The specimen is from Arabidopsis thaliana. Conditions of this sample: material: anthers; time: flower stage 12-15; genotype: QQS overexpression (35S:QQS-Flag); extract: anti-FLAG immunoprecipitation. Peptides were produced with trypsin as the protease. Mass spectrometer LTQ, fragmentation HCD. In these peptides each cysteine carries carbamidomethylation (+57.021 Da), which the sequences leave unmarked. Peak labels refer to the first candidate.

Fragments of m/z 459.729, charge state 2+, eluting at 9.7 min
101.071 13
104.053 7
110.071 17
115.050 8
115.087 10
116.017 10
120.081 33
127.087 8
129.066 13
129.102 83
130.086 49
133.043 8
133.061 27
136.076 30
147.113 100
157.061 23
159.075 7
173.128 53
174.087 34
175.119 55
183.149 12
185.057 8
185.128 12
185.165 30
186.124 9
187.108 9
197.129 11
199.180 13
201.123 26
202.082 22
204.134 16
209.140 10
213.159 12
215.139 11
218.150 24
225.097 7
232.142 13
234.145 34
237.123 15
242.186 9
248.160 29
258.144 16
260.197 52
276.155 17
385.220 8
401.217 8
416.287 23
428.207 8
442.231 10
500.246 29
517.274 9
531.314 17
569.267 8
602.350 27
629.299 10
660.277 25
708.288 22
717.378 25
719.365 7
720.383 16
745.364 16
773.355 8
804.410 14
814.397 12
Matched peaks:
147.113  y_1
260.197  y_2
416.287  y_4
531.314  y_5
602.350  y_6
717.378  y_7
804.410  y_8
202.082  b_2
129.102  y_1-H2O
130.086  y_1-NH3
242.186  y_2-H2O
185.057  b_2-NH3
174.087  a_2
Leading candidate: NSDADGVLK
Confidence in the match: secure, 99%
Chemical formula: C37H63N11O16; Calculated monoisotopic mass: 917.4454 Da; Order not shown by the fragments: G6-V7